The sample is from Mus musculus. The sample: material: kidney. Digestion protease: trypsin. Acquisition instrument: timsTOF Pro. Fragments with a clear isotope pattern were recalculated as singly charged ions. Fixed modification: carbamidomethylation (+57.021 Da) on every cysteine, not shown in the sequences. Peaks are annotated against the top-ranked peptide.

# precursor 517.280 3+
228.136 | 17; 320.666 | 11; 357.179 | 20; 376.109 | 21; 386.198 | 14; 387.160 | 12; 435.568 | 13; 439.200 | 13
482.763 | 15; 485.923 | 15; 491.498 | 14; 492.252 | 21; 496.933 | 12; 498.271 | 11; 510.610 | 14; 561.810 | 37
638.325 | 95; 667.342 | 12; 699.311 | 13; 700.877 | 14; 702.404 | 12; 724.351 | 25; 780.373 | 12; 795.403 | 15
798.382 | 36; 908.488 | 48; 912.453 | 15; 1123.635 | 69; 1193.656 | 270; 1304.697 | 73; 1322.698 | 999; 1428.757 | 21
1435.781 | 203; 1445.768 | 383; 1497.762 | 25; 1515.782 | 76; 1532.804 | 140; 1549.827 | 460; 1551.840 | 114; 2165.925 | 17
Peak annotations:
* 795.403 = y(6)
* 908.488 = y(7) +I
* 561.810 = y(8)++ +K(hib)
* 1193.656 = y(9) +A
* 1322.698 = y(10) +E
* 1435.781 = y(11) +L
* 228.136 = b(2) +NL
* 357.179 = b(3) +E
* 1304.697 = y(10)-H2O
* 1549.827 = precursor
Sequences that fit:
  NLEAK(hib)IAHFHQR - 90%
Elemental formula: C69H108N22O19
Intensity explained: 63%
Cleavages seen: 6 of 11
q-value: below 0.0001
From protein: 2-amino-3-ketobutyrate coenzyme A ligase, mitochondrial (Gcat, O88986)
Position in protein: 111-122
Taxon: Mus musculus
Stretches of unproven order: A7-R12